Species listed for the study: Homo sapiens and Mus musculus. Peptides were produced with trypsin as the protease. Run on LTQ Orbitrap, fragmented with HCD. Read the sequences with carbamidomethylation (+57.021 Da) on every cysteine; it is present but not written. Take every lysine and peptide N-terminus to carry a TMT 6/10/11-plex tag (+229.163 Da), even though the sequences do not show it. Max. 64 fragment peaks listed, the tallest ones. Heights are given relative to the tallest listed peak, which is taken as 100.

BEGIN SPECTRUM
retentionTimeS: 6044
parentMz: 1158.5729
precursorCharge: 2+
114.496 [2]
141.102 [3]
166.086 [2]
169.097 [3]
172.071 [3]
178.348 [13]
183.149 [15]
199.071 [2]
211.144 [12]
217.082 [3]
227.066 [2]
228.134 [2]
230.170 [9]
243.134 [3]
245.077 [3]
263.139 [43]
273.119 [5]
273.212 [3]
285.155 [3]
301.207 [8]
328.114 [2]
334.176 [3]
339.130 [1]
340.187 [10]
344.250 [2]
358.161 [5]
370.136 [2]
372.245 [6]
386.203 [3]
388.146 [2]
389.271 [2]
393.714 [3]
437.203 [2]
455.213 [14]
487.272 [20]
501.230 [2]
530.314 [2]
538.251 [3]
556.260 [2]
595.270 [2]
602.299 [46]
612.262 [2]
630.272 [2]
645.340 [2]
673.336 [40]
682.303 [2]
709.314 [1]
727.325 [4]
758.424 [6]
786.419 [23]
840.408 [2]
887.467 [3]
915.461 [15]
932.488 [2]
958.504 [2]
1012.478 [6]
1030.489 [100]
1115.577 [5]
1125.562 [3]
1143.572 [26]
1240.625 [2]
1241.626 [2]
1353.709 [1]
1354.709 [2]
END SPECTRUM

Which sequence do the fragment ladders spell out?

The precursor appears at m/z 1158.5729 with charge 2+; its neutral mass is 2315.131 Da.

y ladder, read from the C-terminal end, beginning with water plus a proton (19.018):
y1 166.086: +147.068 = F
y2 263.139: +97.053 = P
y3 334.176: +71.037 = A
Interval from the last y ion to the full peptide (MH+): 1981.96 = residues left unassigned

b series (read from the N-terminus; start 1.007, a proton):
b1 301.207: +300.200 = A with the terminal +229.16
b2 372.245: +71.038 = A
b3 487.272: +115.027 = D
b4 602.299: +115.027 = D
b5 673.336: +71.037 = A
b6 786.419: +113.083 = L/I
b7 915.461: +129.042 = E
b8 1030.489: +115.028 = D
b9 1143.572: +113.083 = L/I
b10 1240.625: +97.053 = P
b11 1353.709: +113.084 = L/I

From b 1353.709, y 334.176 and the neutral mass: 629.26 = residues left unassigned

Together the steps give AADDALEDLPL{629.26}APF, with each open stretch written as its mass. I and L are not distinguished.

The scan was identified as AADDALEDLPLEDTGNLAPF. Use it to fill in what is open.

EDTGNL accounts for the 629.26 gap (calc. 629.266).
Total: 2315.137 Da calculated, 2315.131 Da from the precursor.

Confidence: 99%
Fragment assignments: 141.102 int AP-CO | 166.086 y1 | 169.097 int AP | 172.071 int GN | 183.149 int LP-CO | 199.071 int DT-H2O | 211.144 int LP | 217.082 int DT | 227.066 int ED-H2O | 228.134 int NL | 230.170 cleaved tag | 243.134 int LE | 245.077 int ED | 263.139 y2 | 273.119 int TGN | 273.212 a1 | 285.155 int GNL | 301.207 b1 | 334.176 y3 | 340.187 int PLE | 344.250 a2 | 358.161 int LED | 372.245 b2 | 386.203 int TGNL | 388.146 int DTGN | 455.213 int EDLP | 487.272 b3 | 556.260 int PLEDT | 602.299 b4 | 645.340 a5 | 673.336 b5 | 758.424 a6 | 786.419 b6 | 887.467 a7 | 915.461 b7 | 1012.478 b8-H2O | 1030.489 b8 | 1115.577 a9 | 1125.562 b9-H2O | 1143.572 b9 | 1240.625 b10 | 1241.626 b10 iso1 | 1353.709 b11 | 1354.709 b11 iso1